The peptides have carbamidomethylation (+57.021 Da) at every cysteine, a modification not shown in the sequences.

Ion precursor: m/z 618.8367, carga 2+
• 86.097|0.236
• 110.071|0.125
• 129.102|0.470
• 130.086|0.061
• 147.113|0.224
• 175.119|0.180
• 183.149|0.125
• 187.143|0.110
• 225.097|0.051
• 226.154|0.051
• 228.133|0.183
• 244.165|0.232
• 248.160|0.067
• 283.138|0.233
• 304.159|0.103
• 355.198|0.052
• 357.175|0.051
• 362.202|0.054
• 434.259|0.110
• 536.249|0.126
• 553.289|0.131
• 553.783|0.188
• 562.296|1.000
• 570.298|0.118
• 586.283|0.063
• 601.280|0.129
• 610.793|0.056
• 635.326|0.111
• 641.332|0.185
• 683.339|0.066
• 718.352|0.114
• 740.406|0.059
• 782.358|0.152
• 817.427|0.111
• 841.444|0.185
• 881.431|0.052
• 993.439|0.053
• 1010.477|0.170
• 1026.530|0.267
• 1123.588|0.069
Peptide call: IPGQTVAHANTK
Confidence: very high, 99%
Formula: C53H89N17O17
Theoretical neutral mass: 1235.6622 Da
Bonds covered: 9 of 11
Protein's organism: Nasonia vitripennis
Measured neutral mass: 1235.659 Da
Order not fixed by the main ion series: G3-Q4, H8-A9
Labelled peaks:
| m/z | ion |
|---|---|
| 562.296 | y(11) 2+ |
| 129.102 | y(1)-H2O |
| 1026.530 | y(10) |
| 86.097 | imm. L/I |
| 283.138 | internal PGQ |
| 147.113 | y(1) |
| 553.783 | y(11)-NH3 2+ |
| 641.332 | y(6) |
| 841.444 | y(8) |
| 553.289 | y(11)-H2O 2+ |
| 110.071 | imm. H |
| 183.149 | a(2) |
| 570.298 | y(5) |
| 1123.588 | y(11) |
| 248.160 | y(2) |
| 130.086 | y(1)-NH3 |
| 740.406 | y(7) |
| 362.202 | y(3) |

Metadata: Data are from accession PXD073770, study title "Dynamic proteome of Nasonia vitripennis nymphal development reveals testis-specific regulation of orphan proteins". Organism: Nasonia vitripennis. Proteins were cut into peptides with trypsin. Instrument used: Q Exactive HF.